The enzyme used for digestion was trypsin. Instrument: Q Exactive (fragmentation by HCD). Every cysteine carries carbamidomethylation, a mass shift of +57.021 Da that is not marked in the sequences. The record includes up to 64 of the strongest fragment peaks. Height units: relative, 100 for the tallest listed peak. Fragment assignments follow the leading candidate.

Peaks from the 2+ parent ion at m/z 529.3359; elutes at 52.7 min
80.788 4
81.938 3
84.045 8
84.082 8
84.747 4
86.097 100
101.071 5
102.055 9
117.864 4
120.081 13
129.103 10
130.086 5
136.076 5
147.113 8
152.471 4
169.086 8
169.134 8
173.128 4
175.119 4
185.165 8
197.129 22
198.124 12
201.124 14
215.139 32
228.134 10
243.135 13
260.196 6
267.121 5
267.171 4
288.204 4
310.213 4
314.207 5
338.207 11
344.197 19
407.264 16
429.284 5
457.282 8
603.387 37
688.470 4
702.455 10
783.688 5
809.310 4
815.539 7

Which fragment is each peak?
147.113 y1 +K, 260.196 y2 +L, 407.264 y3 +F, 603.387 y5 +PV, 702.455 y6 +V, 815.539 y7 +L, 243.135 b2 +EL, 129.103 y1-H2O, 130.086 y1-NH3, 338.207 b3-H2O, 102.055 a1, 215.139 a2, 169.134 internal-VP-CO, 197.129 internal-VP, 310.213 internal-LVP, 344.197 internal-PVF, 457.282 internal-PVFL, 84.045 imm(E-H2O), 84.082 imm(K-NH3), 86.097 imm(L/I), 120.081 imm(F)

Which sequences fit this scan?
ELLVPVFLK (confidence 0.99)

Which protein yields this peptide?
Nicotinate phosphoribosyltransferase (pncB, B0MI09, Anaerostipes caccae), residues 417 to 425.

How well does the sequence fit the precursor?
The calculated m/z equals 529.3364; accordingly, the error equals -1.0 ppm.